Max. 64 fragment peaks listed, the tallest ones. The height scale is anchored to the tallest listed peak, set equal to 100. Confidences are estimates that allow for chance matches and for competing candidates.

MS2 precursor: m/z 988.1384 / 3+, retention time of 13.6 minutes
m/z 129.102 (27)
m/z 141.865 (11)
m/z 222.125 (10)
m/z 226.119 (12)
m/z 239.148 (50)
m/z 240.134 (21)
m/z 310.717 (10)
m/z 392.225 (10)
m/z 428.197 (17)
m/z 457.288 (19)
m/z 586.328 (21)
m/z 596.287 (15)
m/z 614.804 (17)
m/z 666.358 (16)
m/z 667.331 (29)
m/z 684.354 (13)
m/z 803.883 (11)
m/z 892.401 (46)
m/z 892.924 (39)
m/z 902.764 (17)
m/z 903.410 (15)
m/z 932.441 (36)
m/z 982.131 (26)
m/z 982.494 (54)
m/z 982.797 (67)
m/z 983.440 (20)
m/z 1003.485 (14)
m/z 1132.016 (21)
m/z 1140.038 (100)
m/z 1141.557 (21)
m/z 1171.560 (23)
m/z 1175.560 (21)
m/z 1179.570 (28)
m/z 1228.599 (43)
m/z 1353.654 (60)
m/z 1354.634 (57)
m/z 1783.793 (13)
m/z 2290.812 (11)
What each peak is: y23^2 = 1140.038, b2-H2O = 239.148, y18^2 = 892.401, y13 = 1228.599, y9 = 932.441, b6-NH3 = 667.331, b11 = 1179.570, precursor-H2O^3 = 982.131, y12 = 1171.560, b2-NH3 = 240.134, y24^2 = 1175.560, y5 = 586.328, y4 = 457.288, internal-PQMA = 428.197, y13^2 = 614.804, b5-NH3 = 596.287, y10 = 1003.485, y18 = 1783.793, b6 = 684.354, internal-PQ = 226.119, b15^2 = 803.883
Interpretation: QKPQMAPPVSDPENSQGPAAGSSDEPGKR
Assignment confidence: highly likely, 90%
Alternative assignments: -
Modified residues: none; Precursor mass error: +1.6 ppm; Intensity explained: 55%; Bonds covered: 10 of 28; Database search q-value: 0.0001; Protein match: Cell division cycle-associated protein 2 (CDCA2, Q69YH5); Residues: 946-974; Taxon: Homo sapiens; Neutral mass: 2961.393 Da; Order not fixed by the main ion series: Q1-M5, P7-D11, P12-S15, P18-A19, G21-D24, P26-R29

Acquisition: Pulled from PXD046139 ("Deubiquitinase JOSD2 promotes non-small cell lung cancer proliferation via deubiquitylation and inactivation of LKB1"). Species: Homo sapiens. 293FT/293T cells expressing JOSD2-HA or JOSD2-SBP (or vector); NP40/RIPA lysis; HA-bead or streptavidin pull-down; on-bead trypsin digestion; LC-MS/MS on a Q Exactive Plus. Proteins were proteolysed with trypsin. These are HCD spectra acquired on Q Exactive Plus.